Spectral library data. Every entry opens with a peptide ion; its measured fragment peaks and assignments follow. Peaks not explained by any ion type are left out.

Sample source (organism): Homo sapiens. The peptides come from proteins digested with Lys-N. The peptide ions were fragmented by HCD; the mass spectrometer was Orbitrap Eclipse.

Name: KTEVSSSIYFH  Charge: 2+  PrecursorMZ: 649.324
Masse 120.081 Int. 20 immonium F
Masse 136.075 Int. 12 immonium Y
Masse 156.076 Int. 100 y1
Masse 230.151 Int. 6 b2
Masse 303.143 Int. 30 y2
Masse 466.204 Int. 14 y3
Masse 666.333 Int. 7 y5
Masse 814.430 Int. 9 b8-H2O
Masse 832.442 Int. 12 b8
Masse 840.388 Int. 24 y7
Masse 939.463 Int. 11 y8
Masse 995.514 Int. 9 b9
Masse 1068.499 Int. 19 y9
Masse 1142.570 Int. 10 b10
Masse 1169.551 Int. 19 y10
How sure: very high

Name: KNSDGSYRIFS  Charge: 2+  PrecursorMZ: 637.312
Masse 120.081 Int. 17 immonium F
Masse 136.075 Int. 10 immonium Y
Masse 226.118 Int. 7 b2-NH3
Masse 243.143 Int. 8 b2
Masse 445.202 Int. 7 b4
Masse 446.197 Int. 9 b8-NH3²⁺
Masse 584.782 Int. 8 b10²⁺
Masse 628.801 Int. 38 p-NH3²⁺
Masse 772.393 Int. 11 y6
Masse 829.415 Int. 58 y7
Masse 944.447 Int. 15 y8
Masse 1031.481 Int. 70 y9
Masse 1127.527 Int. 11 y10-H2O
Masse 1145.518 Int. 100 y10
How sure: very high